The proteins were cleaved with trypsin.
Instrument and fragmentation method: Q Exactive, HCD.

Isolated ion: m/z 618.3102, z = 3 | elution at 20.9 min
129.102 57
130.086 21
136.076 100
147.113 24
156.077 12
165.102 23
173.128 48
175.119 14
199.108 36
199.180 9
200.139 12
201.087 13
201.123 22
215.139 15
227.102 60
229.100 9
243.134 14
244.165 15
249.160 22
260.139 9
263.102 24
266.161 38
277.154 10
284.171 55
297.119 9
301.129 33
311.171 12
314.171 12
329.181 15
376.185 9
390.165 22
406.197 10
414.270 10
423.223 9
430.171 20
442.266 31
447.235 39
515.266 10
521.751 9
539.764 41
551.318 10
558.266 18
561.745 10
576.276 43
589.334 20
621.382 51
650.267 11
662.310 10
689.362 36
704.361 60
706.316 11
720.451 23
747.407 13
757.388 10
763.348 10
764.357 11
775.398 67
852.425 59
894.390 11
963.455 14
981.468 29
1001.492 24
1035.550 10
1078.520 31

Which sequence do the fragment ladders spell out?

The neutral mass of the precursor (m/z 618.3102, 3+) is 1851.909 Da.

y ions: C-terminus first, starting mass water plus a proton (19.018):
y1 147.113: +128.095 = K
y2 284.171: +137.058 = H
y3 447.235: +163.064 = Y
y4 576.276: +129.041 = E
y5 689.362: +113.086 = L/I
y6 852.425: +163.063 = Y
y7 981.468: +129.043 = E
y8 1078.520: +97.052 = P
From: last y ion; to: whole peptide (MH+); difference: 774.40 = an open gap

Here is the b series, read from the N-terminus and starting from a proton (1.007):
b2 200.139: +199.132 = possibly A + K (order not shown)
b3 329.181: +129.042 = E
b4 442.266: +113.085 = L/I
b5 589.334: +147.068 = F
b6 704.361: +115.027 = D
b7 775.398: +71.037 = A
b9 1001.492: +226.094 = possibly E + P (order not shown)

So far the sequence reads <gap 199.132>ELFDAPEYLEYHK, with masses in place of the unread parts. Mass does not tell L from I, so L stands for either.

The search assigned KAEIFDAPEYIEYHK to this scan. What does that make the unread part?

199.132 = KA (calculated 199.132)
Its calculated mass is 1851.904 Da, and the precursor gives 1851.909.

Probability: 99%
Ion assignments:
147.113,y1 +K
284.171,y2 +H
447.235,y3 +Y
576.276,y4 +E
689.362,y5 +I
852.425,y6 +Y
981.468,y7 +E
1078.520,y8 +P
539.764,y8²⁺
200.139,b2 +KA
329.181,b3 +E
442.266,b4 +I
589.334,b5 +F
704.361,b6 +D
775.398,b7 +A
1001.492,b9 +PE
129.102,y1-H2O
130.086,y1-NH3
266.161,y2-H2O
558.266,y4-H2O
963.455,y7-H2O
311.171,b3-H2O
757.388,b7-H2O
414.270,a4
747.407,a7
199.108,int. PE-CO
201.087,int. AE
215.139,int. EI-CO
227.102,int. PE
243.134,int. EI
249.160,int. YI-CO
263.102,int. FD
277.154,int. YI
301.129,int. YH
314.171,int. AEI
376.185,int. IFD
390.165,int. PEY
406.197,int. EYI
430.171,int. EYH
136.076,immonium Y